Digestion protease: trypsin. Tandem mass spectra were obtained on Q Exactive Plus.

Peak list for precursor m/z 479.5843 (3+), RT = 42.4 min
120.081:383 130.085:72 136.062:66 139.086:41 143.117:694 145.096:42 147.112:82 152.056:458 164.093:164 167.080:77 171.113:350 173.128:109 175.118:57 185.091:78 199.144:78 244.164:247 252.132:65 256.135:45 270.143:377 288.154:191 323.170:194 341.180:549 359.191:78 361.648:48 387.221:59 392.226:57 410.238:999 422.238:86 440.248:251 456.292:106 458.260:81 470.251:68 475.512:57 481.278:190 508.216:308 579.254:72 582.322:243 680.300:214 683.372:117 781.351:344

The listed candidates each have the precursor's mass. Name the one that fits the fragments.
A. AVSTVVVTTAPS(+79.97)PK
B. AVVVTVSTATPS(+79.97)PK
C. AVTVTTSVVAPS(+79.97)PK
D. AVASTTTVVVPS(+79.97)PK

A, i.e. AVSTVVVTTAPS(+79.97)PK.

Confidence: 0.99
Peaks accounted for: [(130.085, "y1-NH3"), (143.117, "a2"), (147.112, "y1"), (171.113, "b2"), (199.144, "int(VV)"), (244.164, "y2"), (252.132, "int(TAP-H2O)"), (270.143, "int(TAP)"), (288.154, "int(VST)"), (341.180, "b4-H2O"), (359.191, "b4"), (387.221, "int(VSTV)"), (410.238, "y4-H3PO4"), (440.248, "b5-H2O"), (458.260, "b5"), (481.278, "y5-H3PO4"), (508.216, "y4"), (579.254, "y5"), (582.322, "y6-H3PO4"), (680.300, "y6"), (683.372, "y7-H3PO4"), (781.351, "y7")]